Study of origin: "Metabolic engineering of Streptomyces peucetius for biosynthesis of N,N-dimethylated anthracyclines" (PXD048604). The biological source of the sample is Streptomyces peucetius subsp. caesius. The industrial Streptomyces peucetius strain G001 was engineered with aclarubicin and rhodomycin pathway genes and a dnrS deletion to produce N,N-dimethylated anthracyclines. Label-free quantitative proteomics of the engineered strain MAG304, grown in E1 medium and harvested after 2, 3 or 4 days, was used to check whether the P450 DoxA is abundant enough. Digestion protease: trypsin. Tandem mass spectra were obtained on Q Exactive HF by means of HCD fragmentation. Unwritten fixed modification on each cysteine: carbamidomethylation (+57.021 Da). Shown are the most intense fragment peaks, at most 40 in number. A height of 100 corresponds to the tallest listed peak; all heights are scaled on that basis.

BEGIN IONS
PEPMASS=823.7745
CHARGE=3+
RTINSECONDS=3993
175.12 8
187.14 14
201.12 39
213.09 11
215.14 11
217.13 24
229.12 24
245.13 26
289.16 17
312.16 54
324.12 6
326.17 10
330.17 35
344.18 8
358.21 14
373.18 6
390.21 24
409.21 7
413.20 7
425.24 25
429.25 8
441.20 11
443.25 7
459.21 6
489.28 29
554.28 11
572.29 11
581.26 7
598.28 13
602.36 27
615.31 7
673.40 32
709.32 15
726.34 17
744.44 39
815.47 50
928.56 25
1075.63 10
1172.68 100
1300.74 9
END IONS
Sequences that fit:
- DLTIEPDLSNAQPFLAAALVTGGR: 0.99
Molecular formula: C109H177N29O36; Precursor error: +4.3 ppm; Share of listed intensity explained: 91%; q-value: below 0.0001; Residues whose order the peaks leave open: D1-L2, P6-A11
What each peak is: 175.12 [y1]; 289.16 [y3]; 390.21 [y4]; 489.28 [y5]; 602.36 [y6]; 673.40 [y7]; 744.44 [y8]; 815.47 [y9]; 928.56 [y10]; 1075.63 [y11]; 1172.68 [y12]; 1300.74 [y13]; 229.12 [b2]; 330.17 [b3]; 443.25 [b4]; 572.29 [b5]; 373.18 [y4-NH3]; 312.16 [b3-H2O]; 425.24 [b4-H2O]; 554.28 [b5-H2O]; 201.12 [a2]; 187.14 [internal LT-CO]; 213.09 [internal PD]; 215.14 [internal LT]; 217.13 [internal PF-CO]; 245.13 [internal PF]; 326.17 [internal PDL]; 344.18 [internal TIE]; 358.21 [internal PFL]; 413.20 [internal PDLS]; 429.25 [internal PFLA]; 598.28 [internal PDLSNA]